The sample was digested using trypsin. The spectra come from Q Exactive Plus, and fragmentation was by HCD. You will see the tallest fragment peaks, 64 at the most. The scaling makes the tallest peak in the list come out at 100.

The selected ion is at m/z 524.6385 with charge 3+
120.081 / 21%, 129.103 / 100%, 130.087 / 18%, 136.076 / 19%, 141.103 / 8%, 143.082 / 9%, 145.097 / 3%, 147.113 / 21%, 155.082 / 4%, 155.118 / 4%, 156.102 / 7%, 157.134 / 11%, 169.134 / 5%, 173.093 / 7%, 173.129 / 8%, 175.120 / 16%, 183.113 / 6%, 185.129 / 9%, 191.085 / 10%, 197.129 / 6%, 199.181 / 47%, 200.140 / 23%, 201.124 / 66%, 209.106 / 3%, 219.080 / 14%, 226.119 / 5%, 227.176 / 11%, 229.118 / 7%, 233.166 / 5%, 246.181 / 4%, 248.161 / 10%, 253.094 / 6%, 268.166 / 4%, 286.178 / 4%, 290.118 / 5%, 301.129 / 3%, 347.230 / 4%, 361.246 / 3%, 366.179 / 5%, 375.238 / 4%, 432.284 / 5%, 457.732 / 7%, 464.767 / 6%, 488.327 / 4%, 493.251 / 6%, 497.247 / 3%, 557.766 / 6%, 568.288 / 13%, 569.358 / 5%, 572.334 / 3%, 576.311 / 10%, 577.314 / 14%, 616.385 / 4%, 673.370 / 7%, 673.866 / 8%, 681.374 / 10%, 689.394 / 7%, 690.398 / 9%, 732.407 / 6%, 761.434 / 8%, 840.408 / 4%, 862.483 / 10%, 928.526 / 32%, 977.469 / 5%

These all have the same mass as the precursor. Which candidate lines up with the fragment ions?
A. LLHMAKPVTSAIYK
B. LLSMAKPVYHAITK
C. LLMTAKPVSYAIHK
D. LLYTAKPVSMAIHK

B, namely LLSMAKPVYHAITK. Series b and y, matched ions: 3 for A, 9 for B, 3 for C and 3 for D.

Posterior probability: 99%
Annotated peaks: [(147.113, "y1"), (248.161, "y2"), (361.246, "y3"), (432.284, "y4"), (732.407, "y6"), (928.526, "y8"), (464.767, "y8^2"), (673.370, "y12^2"), (227.176, "b2"), (129.103, "y1-H2O"), (130.087, "y1-NH3"), (199.181, "a2"), (268.166, "int(AIT-H2O)"), (286.178, "int(AIT)"), (290.118, "int(SMA)"), (568.288, "int(PVYHA)"), (681.374, "int(PVYHAI)"), (136.076, "immonium Y"), (673.866, "y12^2 M+1")]